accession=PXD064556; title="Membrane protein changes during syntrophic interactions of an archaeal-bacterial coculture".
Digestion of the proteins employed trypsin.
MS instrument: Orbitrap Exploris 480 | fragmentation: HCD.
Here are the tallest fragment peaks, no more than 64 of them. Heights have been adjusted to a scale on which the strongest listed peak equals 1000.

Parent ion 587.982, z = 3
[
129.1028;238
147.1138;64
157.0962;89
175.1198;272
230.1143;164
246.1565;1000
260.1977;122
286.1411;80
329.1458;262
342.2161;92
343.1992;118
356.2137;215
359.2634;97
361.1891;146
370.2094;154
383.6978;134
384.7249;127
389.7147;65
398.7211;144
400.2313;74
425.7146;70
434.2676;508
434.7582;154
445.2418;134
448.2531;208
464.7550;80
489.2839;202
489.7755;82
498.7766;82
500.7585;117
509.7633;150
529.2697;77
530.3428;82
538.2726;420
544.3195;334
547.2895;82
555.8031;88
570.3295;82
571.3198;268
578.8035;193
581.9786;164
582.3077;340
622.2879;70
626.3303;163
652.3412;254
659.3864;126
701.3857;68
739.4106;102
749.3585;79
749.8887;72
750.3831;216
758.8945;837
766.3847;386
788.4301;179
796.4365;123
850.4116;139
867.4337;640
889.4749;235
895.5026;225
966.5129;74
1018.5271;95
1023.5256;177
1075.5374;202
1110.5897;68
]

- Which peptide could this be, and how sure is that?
  RDKPELGVTNYKDAR
ID confidence: confident, 99%

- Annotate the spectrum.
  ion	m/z
y2	246.1565
b13^2+	758.8945
y7	867.4337
y6	766.3847
p-NH3^3+	582.3077
y1	175.1198
y5	652.3412
internal GV-CO	129.1028
b8	895.5026
b13-NH3^2+	750.3831
b8^2+	448.2531
y4	489.2839
y9	1023.5256
p-H2O^3+	581.9786
b5	626.3303
b6^2+	370.2094
y3	361.1891
b7^2+	398.7211
y7-NH3	850.4116
y6^2+	383.6978
b7	796.4365
b6	739.4106
internal GV	157.0962
b10^2+	555.8031
b10-NH3^2+	547.2895
b9^2+	498.7766
b9-H2O^2+	489.7755
y6-NH3	749.3585
y8	966.5129
b3	400.2313
b13-H2O^2+	749.8887
y7-NH3^2+	425.7146
b12^2+	701.3857
b10	1110.5897
b7-H2O^2+	389.7147